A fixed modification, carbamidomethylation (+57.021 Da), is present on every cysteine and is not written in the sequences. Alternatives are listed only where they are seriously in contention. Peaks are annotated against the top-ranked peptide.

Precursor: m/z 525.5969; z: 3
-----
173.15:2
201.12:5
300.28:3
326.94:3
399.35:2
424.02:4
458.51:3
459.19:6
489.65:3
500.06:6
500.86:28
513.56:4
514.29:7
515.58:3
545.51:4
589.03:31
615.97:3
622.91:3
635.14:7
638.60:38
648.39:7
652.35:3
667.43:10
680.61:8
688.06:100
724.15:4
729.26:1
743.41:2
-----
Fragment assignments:
mz,ion
201.12,b2
300.28,b3
399.35,b4
424.02,y7^2
545.51,y9^2
589.03,y10^2
615.97,b11^2
638.60,y11^2
688.06,y12^2
Match: AEVVSQDERESGLR (prob. 90%)
Calculated monoisotopic mass: 1573.7696 Da
Precursor mass error: -0.5 ppm
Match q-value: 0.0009
Precursor neutral mass: 1573.769 Da
Residues the ladder does not order: A1-E2, Q6-D7, E8-S11, G12-R14

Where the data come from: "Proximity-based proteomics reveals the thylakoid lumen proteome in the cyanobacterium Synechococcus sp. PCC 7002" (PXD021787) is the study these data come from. The study's record names Synechococcus sp. and Picosynechococcus sp. PCC 7002. The peptides result from digestion with trypsin. The measurements were made on Q Exactive HF-X. Expect fragment mass errors of up to 0.5 m/z.